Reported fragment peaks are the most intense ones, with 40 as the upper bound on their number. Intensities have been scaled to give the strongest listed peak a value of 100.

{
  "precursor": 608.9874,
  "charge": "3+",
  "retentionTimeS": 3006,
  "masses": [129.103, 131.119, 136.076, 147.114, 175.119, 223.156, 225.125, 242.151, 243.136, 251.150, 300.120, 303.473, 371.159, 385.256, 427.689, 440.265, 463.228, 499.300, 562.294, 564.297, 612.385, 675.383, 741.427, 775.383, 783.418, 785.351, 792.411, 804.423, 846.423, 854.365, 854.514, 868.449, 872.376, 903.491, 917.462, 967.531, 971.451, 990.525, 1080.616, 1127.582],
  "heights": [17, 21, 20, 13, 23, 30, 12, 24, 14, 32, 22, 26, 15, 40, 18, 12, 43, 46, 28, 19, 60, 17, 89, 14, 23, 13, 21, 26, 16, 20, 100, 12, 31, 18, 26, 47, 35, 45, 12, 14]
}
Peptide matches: {"KYDYSQSVIELNPIR": 0.99}
Modifications: none; Mass error: -0.8 ppm; Matched intensity: 47%; Bond coverage: 8 of 14; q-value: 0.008; Species: Drosophila melanogaster; Precursor neutral mass: 1823.940 Da; Residues the ladder does not order: K1-Q6, P13-I14
Annotation:
| m/z | ion |
|---|---|
| 854.514 | y7 |
| 741.427 | y6 |
| 612.385 | y5 |
| 499.300 | y4 |
| 385.256 | y3 |
| 971.451 | b8 |
| 872.376 | b7 |
| 175.119 | y1 |
| 136.076 | Imm-Y |
| 854.365 | b7-H2O |
| 427.689 | b7-H2O^2+ |
| 243.136 | int(IE) |
| 785.351 | b6 |
| 225.125 | int(IE-H2O) |
Likely interfering peptide: LQLDDIHSVEIVGGSSR [z=3] - b2 242.151, y5 463.228, y6 562.294, y7 675.383, y8 804.423, y9 903.491, y10 990.525, y11 1127.582

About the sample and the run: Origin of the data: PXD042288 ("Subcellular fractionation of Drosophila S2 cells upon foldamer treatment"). The biological material was derived from Drosophila melanogaster. The proteins were cleaved with trypsin. Fragmentation was carried out by HCD, with Q Exactive HF as the instrument.